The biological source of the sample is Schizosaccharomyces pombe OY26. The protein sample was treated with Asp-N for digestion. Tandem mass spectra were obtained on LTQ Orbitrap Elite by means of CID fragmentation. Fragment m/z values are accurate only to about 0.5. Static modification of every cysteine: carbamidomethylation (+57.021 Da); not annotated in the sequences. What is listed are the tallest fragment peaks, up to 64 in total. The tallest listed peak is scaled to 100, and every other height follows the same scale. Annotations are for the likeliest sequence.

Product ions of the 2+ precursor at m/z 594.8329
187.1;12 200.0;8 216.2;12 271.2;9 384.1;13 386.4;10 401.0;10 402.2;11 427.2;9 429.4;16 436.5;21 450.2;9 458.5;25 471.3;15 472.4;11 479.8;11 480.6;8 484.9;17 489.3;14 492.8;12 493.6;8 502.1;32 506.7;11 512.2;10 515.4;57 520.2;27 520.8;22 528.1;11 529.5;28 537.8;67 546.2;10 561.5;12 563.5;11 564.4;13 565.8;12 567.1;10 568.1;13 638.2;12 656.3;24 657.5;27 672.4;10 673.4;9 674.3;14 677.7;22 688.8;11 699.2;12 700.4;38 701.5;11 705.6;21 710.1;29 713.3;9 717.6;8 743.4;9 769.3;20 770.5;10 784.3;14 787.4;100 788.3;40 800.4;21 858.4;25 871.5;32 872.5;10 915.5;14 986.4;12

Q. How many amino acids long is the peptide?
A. The peptide is 13 residues long.

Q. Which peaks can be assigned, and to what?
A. 515.4 -> y6, 700.4 -> y8, 787.4 -> y9, 915.5 -> y10, 502.1 -> y11^2, 537.8 -> y12^2, 187.1 -> b2, 489.3 -> b5, 546.2 -> b6, 674.3 -> b7, 858.4 -> b9, 986.4 -> b11, 384.1 -> b4-H2O, 656.3 -> b7-H2O, 769.3 -> b8-H2O, 402.2 -> y5 or b4, 458.5 -> y10^2 or b10^2, 701.5 -> y8 iso1, 770.5 -> b8-H2O iso1, 788.3 -> y9 iso1

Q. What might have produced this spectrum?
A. DASKSGKIAGAAI
Est. probability: 99%

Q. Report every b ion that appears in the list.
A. b2, b5, b6, b7, b9 and b11.